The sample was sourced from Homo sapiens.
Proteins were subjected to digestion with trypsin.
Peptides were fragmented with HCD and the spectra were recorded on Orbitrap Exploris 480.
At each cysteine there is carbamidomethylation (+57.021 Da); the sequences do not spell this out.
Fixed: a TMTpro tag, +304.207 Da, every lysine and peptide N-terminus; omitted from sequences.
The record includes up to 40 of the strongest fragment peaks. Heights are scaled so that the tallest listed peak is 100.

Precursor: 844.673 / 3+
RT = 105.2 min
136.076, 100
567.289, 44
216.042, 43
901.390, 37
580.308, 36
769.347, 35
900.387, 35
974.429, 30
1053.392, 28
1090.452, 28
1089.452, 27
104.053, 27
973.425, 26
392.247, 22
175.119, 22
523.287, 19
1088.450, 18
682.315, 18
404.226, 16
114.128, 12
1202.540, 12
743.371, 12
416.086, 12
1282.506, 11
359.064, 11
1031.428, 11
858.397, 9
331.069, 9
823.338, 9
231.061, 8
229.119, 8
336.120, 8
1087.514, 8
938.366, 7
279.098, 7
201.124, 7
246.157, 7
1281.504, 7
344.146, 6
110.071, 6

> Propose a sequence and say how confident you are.
SMGY[Phospho]DDLDYGMMSDYGTAR (90%); or SMGYDDLDY[Phospho]GMMSDYGTAR (10%)
The site of the modification is ambiguous.

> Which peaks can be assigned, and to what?
  104.053 imm. M
  136.076 imm. Y
  175.119 y1
  201.124 internal DL-CO
  216.042 imm. Y(ph)
  229.119 internal DL
  231.061 internal DD
  246.157 y2
  279.098 internal DY
  331.069 internal Y[Phospho]D-CO
  336.120 internal DYG
  344.146 internal DDL
  359.064 internal Y[Phospho]D
  392.247 b1
  404.226 y4
  416.086 internal GY[Phospho]D
  523.287 b2
  567.289 y5
  580.308 b3
  682.315 y6
  769.347 y7
  823.338 b4
  900.387 y8
  901.390 y8 isotope
  938.366 b5
  1031.428 y9
  1053.392 b6
  1088.450 y10
  1281.504 b8

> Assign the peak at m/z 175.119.
m/z: 175.119 | Ion: y1 | Description: the last residue (R), charge 1+

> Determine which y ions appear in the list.
y1, y2, y4, y5, y6, y7, y8, y9 and y10.

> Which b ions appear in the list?
b1, b2, b3, b4, b5, b6 and b8.

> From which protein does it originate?
Catenin delta-1 (CTNND1, O60716), residues 288 to 306.